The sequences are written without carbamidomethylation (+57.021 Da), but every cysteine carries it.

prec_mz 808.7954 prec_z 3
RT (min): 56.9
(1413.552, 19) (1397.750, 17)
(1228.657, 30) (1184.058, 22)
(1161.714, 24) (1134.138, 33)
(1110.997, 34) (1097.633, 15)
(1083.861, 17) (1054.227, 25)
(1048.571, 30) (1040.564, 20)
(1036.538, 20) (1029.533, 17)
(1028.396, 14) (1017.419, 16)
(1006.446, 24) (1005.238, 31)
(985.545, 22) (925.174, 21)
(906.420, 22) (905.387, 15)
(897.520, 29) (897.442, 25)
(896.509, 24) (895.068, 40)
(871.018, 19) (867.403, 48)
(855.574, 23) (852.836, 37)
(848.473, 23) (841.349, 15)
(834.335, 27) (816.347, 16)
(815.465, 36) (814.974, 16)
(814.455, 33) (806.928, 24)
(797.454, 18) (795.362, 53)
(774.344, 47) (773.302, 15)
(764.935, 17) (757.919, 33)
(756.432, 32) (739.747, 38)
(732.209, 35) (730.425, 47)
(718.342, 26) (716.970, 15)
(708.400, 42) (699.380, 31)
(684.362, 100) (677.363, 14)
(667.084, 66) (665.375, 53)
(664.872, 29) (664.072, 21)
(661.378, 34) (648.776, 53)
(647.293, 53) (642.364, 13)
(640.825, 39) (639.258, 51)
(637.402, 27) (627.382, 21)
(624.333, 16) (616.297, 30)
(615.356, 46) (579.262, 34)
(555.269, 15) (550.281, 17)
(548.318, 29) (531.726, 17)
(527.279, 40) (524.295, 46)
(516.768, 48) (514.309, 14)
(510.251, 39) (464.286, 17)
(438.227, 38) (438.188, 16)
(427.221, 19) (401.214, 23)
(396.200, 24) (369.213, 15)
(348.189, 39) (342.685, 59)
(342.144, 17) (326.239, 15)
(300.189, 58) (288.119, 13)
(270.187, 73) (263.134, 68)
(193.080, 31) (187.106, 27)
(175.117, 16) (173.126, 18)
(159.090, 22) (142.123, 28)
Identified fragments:
175.12: y1 +R
684.36: y6
342.69: y6^2
797.45: y7 +I
896.51: y8 +V
270.19: b2 +LR
514.31: b4 +PF
661.38: b5 +F
524.30: b8^2 +WLS
664.87: b11^2 +PLA
708.40: b12^2 +S
764.94: b13^2 +L
814.46: b14^2 +V
871.02: b15^2 +I
1397.75: b12-H2O
699.38: b12-H2O^2
756.43: b13-NH3^2
159.09: W immonium
Assignment: LRPFFWLSPLASLVIPPVTDR, probability 90%
Modified residues: none | Theoretical neutral mass: 2423.3729 Da | Error: -3.5 ppm | Matched intensity: 21% | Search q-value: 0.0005 | Organism: Homo sapiens | Order taken from the database: L1-R2, P3-F4, W6-S8, P9-A11, P16-D20

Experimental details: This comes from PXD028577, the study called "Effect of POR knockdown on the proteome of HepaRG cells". Species of origin: Homo sapiens. Sample conditions: strain: HepaRG; material: differentiated HepaRG cells. Protein cleavage by trypsin. Instrument: 6550 iFunnel Q-TOF LC/MS.